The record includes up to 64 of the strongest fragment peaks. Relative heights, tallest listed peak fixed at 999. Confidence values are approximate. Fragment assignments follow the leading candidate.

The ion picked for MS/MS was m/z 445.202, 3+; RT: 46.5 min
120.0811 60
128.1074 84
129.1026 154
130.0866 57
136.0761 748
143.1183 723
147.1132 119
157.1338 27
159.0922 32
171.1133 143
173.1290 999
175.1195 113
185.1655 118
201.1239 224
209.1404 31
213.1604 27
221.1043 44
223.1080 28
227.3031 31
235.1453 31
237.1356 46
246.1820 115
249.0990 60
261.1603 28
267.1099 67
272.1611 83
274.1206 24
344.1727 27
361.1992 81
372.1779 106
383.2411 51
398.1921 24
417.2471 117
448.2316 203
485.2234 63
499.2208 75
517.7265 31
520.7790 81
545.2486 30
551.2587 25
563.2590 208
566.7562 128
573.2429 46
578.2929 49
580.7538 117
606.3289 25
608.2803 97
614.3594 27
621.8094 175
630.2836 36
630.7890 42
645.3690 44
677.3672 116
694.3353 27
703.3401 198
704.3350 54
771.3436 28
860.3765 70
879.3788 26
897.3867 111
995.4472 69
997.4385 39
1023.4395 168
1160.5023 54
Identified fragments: y1 at 175.1195; y2 at 361.1992; y3 at 448.2316; y4 at 563.2590; y8 at 897.3867; y9++ at 517.7265; b2 at 171.1133; b6 at 551.2587; b7 at 608.2803; b8 at 771.3436; y2-NH3 at 344.1727; y4-H2O at 545.2486; y8-H2O at 879.3788; y10-H2O++ at 573.2429; y11-NH3++ at 630.2836; a2 at 143.1183; a3 at 272.1611; imm. Y at 136.0761; imm. W at 159.0922; y11-NH3++ 13C at 630.7890
Top candidate: GIEHGGGYDSWR (99%)
Mods: none
Matched intensity: 40%
Bond coverage: 9 of 11
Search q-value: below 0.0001
Neutral mass: 1332.584 Da
Peptide ends: one end was not made by the enzyme

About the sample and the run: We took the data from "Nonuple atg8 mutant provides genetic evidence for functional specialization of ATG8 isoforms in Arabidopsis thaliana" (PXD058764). This one is from Arabidopsis thaliana. The sample: strain: Col-0; material: seedlings, 7-day-old; extract: streptavidin pull-down of biotinylated proteins, on-bead trypsin digest. The protein sample was treated with trypsin for digestion. Instrument = Orbitrap Exploris 480; fragmentation = HCD.